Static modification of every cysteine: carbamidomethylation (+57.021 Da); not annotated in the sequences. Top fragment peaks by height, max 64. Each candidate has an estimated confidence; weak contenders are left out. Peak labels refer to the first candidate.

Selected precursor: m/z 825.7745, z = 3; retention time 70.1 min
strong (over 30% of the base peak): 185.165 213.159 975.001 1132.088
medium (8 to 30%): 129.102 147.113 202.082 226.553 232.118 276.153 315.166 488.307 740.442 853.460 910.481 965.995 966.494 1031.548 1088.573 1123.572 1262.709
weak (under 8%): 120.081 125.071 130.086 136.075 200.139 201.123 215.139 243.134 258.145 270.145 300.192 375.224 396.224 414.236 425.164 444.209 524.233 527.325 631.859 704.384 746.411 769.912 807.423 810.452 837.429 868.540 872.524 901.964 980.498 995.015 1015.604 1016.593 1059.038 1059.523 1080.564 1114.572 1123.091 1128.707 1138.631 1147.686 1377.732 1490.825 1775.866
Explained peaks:
* 147.113 = y1 +K
* 276.153 = y2 +E
* 375.224 = y3 +V
* 488.307 = y4 +I
* 872.524 = y7 +RLD
* 1147.686 = y9 +FK
* 1262.709 = y10 +D
* 631.859 = y10^2
* 1377.732 = y11 +D
* 1490.825 = y12 +L
* 853.460 = y14^2 +SQ
* 910.481 = y15^2 +N
* 975.001 = y16^2 +E
* 1031.548 = y17^2 +I
* 1088.573 = y18^2 +N
* 1132.088 = y19^2 +S
* 213.159 = b2 +VI
* 300.192 = b3 +S
* 414.236 = b4 +N
* 527.325 = b5 +I
* 129.102 = y1-H2O
* 130.086 = y1-NH3
* 258.145 = y2-H2O
* 901.964 = y15-NH3^2
* 965.995 = y16-H2O^2
* 966.494 = y16-NH3^2
* 1123.572 = y19-NH3^2
* 396.224 = b4-H2O
* 1080.564 = b10-H2O
* 185.165 = a2
* 201.123 = internal IS
* 202.082 = internal SN
* 215.139 = internal IE-CO
* 243.134 = internal IE
* 315.166 = internal ISN
* 444.209 = internal SNIE
* 120.081 = F immonium
Best hit: VISNIENSQLDDFKRLDIVEK
Probability: 99%
Mods: none
Elemental formula: C108H179N29O37
Calculated monoisotopic mass: 2474.3017 Da
Precursor error: +0.0 ppm
Intensity explained: 78%
Protein: ABC-type dipeptide/oligopeptide/nickel transport system, permease component (Ferpe_1460, H9UDD6)
Organism: Fervidobacterium pennivorans
Neutral mass: 2474.302 Da

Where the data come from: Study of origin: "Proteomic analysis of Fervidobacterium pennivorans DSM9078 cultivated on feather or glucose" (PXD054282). Organism of origin: Fervidobacterium pennivorans DSM 9078. Conditions of this sample: strain: DSM 9078; genome: CP003260. Protease for the digest: trypsin. The instrument used was Orbitrap Exploris 480.